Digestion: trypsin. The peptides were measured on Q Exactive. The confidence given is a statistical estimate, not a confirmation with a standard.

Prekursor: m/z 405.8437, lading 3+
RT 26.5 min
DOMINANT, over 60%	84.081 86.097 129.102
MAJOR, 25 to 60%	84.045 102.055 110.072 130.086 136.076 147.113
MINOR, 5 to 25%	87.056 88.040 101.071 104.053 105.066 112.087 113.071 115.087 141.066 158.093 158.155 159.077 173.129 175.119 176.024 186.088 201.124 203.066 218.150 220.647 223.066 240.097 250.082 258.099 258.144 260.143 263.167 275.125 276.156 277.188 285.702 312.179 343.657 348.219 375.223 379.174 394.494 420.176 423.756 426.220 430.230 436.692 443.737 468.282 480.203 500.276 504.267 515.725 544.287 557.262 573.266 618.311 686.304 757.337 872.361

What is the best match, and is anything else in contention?
NAASDAEMNHR
Confidence: very strong, 99%

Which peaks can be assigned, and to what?
84.05 [Imm-E-H2O], 87.06 [a1], 88.04 [Imm-D], 102.06 [Imm-E], 104.05 [Imm-M], 110.07 [Imm-H], 112.09 [Imm-R-NH3], 158.09 [a2], 175.12 [y1], 186.09 [b2], 240.10 [b3-NH3], 312.18 [y2], 343.66 [y5^2], 379.17 [y6^2], 426.22 [y3], 436.69 [y7^2], 480.20 [y8^2], 515.73 [y9^2], 557.26 [y4], 686.30 [y5], 757.34 [y6], 872.36 [y7]

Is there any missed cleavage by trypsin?
No.

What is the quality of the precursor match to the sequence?
The calculated m/z equals 405.8439; accordingly, the error equals -0.5 ppm.

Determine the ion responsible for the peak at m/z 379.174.
The peak at m/z 379.174 belongs to y6^2, i.e. the last 6 residues (AEMNHR), charge 2+.

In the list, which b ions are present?
b2.